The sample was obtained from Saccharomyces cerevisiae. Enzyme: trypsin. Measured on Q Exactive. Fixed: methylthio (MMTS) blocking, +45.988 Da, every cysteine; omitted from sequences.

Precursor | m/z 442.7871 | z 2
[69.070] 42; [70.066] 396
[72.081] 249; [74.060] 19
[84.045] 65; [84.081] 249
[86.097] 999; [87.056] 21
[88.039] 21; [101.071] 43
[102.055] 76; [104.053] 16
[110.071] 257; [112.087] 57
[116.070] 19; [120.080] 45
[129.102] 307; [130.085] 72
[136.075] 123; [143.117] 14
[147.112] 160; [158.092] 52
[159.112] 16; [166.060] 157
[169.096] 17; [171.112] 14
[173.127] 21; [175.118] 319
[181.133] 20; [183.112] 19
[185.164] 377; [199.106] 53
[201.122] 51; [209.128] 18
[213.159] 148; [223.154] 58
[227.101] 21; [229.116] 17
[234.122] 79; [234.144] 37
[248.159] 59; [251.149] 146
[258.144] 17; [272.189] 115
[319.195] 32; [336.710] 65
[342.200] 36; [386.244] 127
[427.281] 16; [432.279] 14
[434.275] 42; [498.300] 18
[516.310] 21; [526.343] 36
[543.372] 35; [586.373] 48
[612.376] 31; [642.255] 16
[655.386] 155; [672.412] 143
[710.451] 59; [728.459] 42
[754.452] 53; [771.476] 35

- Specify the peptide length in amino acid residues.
  The peptide has 7 residues.

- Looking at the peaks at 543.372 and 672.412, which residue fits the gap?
  Difference 129.040, in line with glutamate (E) (residue mass 129.043).

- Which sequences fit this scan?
  1. IVEVLRR (prob. 0.85)

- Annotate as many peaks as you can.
  175.12 -> y1 +R; 543.37 -> y4 +VLR; 272.19 -> y4²⁺; 672.41 -> y5 +E; 336.71 -> y5²⁺; 771.48 -> y6 +V; 386.24 -> y6²⁺; 213.16 -> b2 +IV; 342.20 -> b3 +E; 710.45 -> b6 +VLR; 158.09 -> y1-NH3; 526.34 -> y4-NH3; 655.39 -> y5-NH3; 754.45 -> y6-NH3; 185.16 -> a2; 434.28 -> parent-NH3²⁺; 201.12 -> internal VE-CO; 229.12 -> internal VE; 498.30 -> internal EVLR; 72.08 -> imm V; 84.05 -> imm E-H2O; 86.10 -> imm L/I; 102.06 -> imm E; 112.09 -> imm R-NH3

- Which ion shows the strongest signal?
  The peak at m/z 86.097 comes from imm L/I, that is, the immonium ion of leucine or isoleucine.

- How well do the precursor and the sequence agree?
  Calculation gives m/z 442.7874, hence an error of -0.8 ppm.

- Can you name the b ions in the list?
  b2, b3 and b6.